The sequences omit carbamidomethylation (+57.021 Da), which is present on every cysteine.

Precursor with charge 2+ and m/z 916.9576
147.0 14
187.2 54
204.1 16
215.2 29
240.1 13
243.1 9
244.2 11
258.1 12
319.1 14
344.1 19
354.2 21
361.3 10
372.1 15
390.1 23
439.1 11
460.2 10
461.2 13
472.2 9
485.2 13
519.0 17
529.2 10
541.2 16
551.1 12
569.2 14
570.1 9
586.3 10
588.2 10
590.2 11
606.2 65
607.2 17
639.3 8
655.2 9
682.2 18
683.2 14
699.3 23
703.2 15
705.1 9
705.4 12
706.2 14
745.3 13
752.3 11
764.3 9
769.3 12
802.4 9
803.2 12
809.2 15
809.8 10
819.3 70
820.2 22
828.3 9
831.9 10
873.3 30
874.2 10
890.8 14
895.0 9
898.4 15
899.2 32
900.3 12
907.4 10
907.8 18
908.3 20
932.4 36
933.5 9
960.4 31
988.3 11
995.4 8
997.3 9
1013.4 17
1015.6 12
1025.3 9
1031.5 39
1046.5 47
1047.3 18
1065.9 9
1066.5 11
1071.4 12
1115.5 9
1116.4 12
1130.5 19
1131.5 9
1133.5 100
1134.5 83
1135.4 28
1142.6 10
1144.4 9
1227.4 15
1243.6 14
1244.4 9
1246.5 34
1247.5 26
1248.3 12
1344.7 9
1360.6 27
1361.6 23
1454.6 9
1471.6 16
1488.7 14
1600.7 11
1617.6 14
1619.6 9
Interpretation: TIEQNLSNINVSEADGK at M+1
Estimated probability: 90%
Runners-up: none found
Modifications: none
Chemical formula: C75H126N22O31
Monoisotopic mass: 1830.8959 Da
Cleavages seen: 15 of 16
Residues whose order the peaks leave open: T1-I2
Annotation: 147.0 y_1, 204.1 y_2, 319.1 y_3, 390.1 y_4, 519.0 y_5, 606.2 y_6, 705.4 y_7, 819.3 y_8, 932.4 y_9, 1046.5 y_10, 1133.5 y_11, 1246.5 y_12, 1360.6 y_13, 1488.7 y_14, 1617.6 y_15, 215.2 b_2, 344.1 b_3, 472.2 b_4, 586.3 b_5, 699.3 b_6, 1013.4 b_9, 372.1 y_4-H2O, 588.2 y_6-H2O, 802.4 y_8-NH3, 1115.5 y_11-H2O, 1471.6 y_14-NH3, 569.2 b_5-NH3, 682.2 b_6-NH3, 769.3 b_7-NH3, 995.4 b_9-H2O, 187.2 a_2, 907.4 precursor-H2O++, 607.2 y_6 isotope, 820.2 y_8 isotope, 933.5 y_9 isotope, 1047.3 y_10 isotope, 1134.5 y_11 isotope, 1247.5 y_12 isotope, 1361.6 y_13 isotope

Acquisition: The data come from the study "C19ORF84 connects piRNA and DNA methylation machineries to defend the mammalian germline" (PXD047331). The biological material was derived from Mus musculus. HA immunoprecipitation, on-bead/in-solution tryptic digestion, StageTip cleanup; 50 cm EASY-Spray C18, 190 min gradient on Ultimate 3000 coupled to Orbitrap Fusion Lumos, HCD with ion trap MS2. The proteins had been digested by trypsin. Fragmentation was carried out by HCD, with Orbitrap Fusion Lumos as the instrument. Fragments were measured at unit resolution, so match them within 0.5 m/z.